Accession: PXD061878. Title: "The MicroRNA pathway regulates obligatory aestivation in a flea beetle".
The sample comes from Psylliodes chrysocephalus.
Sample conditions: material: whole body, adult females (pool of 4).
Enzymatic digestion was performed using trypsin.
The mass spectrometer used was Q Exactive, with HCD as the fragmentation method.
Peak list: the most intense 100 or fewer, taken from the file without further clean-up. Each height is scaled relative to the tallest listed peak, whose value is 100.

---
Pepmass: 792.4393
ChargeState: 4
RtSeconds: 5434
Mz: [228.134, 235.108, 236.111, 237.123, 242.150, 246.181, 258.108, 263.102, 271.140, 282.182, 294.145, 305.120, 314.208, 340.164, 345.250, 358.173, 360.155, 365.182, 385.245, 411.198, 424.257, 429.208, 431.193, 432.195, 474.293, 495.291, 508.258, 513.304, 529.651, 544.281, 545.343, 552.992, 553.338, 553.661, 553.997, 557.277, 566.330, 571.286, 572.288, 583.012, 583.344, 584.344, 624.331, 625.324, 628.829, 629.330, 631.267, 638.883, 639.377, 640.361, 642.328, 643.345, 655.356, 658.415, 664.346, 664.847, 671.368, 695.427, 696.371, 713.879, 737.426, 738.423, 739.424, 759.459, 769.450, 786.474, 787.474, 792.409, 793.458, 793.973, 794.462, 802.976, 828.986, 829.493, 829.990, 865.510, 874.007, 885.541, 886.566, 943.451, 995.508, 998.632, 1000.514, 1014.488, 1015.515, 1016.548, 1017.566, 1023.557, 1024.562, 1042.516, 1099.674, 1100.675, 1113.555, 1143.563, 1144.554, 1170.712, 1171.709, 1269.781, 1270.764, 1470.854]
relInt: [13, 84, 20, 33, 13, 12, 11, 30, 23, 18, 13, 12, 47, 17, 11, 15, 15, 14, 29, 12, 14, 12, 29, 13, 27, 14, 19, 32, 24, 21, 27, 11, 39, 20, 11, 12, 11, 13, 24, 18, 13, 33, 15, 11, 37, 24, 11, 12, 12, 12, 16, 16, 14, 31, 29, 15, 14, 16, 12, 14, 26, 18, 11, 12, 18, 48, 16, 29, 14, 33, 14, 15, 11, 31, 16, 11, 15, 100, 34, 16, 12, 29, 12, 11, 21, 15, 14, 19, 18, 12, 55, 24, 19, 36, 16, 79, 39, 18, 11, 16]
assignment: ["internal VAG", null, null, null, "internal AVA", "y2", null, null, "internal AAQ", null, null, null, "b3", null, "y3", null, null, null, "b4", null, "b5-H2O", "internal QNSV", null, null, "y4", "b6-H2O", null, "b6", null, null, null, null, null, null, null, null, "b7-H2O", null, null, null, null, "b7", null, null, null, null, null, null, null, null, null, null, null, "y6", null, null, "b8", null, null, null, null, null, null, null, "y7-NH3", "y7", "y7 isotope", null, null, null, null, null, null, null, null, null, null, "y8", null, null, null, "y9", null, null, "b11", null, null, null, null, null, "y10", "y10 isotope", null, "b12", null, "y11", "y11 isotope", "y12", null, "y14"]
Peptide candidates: {"TLVAGAASSQEQLAVAAQNSVATIVQLAEVVK": "99%"}
Modified residues: none | Calculated mass: 3165.7245 Da | Precursor mass error: +1.1 ppm | Intensity explained: 39% | Bond coverage: 18 of 31